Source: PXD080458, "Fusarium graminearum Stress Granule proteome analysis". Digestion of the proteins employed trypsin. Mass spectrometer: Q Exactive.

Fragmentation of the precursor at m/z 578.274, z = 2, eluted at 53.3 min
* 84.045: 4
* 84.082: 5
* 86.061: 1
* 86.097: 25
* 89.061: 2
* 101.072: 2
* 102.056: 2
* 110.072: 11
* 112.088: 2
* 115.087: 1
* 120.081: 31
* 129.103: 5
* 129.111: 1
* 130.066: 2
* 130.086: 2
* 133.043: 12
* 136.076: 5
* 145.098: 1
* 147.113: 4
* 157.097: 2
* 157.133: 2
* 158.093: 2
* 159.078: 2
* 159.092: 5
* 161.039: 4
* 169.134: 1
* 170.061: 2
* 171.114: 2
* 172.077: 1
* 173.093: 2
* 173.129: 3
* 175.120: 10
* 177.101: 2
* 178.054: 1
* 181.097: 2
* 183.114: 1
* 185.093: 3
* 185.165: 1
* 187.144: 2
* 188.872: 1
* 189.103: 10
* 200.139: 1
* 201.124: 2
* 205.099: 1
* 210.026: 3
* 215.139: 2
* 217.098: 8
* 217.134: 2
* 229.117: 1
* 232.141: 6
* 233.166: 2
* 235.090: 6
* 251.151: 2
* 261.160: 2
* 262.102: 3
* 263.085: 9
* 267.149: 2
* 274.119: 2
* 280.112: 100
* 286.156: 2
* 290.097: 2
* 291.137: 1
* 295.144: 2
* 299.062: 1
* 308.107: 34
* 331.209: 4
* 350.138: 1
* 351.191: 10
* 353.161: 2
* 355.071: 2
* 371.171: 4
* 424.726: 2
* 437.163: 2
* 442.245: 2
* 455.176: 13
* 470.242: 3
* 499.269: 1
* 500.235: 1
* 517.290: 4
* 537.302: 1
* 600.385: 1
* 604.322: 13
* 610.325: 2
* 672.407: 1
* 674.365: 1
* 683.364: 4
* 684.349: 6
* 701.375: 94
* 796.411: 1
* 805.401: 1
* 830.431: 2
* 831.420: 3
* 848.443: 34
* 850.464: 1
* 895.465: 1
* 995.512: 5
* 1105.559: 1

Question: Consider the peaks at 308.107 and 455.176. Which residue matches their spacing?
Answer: Measured gap 147.069 versus residue mass 147.068: a match to phenylalanine (F).

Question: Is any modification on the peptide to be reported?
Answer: Yes, carbamidomethylation on C1.

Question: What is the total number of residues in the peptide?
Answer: Residues: 9.

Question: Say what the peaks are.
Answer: 175.120 = y(1)+ | 232.141 = y(2)+ | 331.209 = y(3)+ | 517.290 = y(4)+ | 604.322 = y(5)+ | 701.375 = y(6)+ | 351.191 = y(6)++ | 848.443 = y(7)+ | 424.726 = y(7)++ | 995.512 = y(8)+ | 308.107 = b(2)+ | 455.176 = b(3)+ | 158.093 = y(1)-NH3+ | 683.364 = y(6)-H2O+ | 684.349 = y(6)-NH3+ | 830.431 = y(7)-H2O+ | 831.420 = y(7)-NH3+ | 290.097 = b(2)-H2O+ | 437.163 = b(3)-H2O+ | 133.043 = a(1)+ | 280.112 = a(2)+ | 129.103 = internal VG-CO | 157.097 = internal VG | 185.093 = internal PS | 267.149 = internal FF-CO | 274.119 = internal SW | 286.156 = internal WV | 295.144 = internal FF | 353.161 = internal PSW-H2O | 371.171 = internal PSW | 470.242 = internal PSWV | 112.088 = imm. R-NH3 | 120.081 = imm. F | 159.092 = imm. W

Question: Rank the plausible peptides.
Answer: C[+57.0215]FFPSWVGR
Chance of being right: 0.99

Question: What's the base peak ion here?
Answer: The signal at m/z 280.112 corresponds to a(2)+, namely the first 2 residues (CF), charge 1+, minus CO.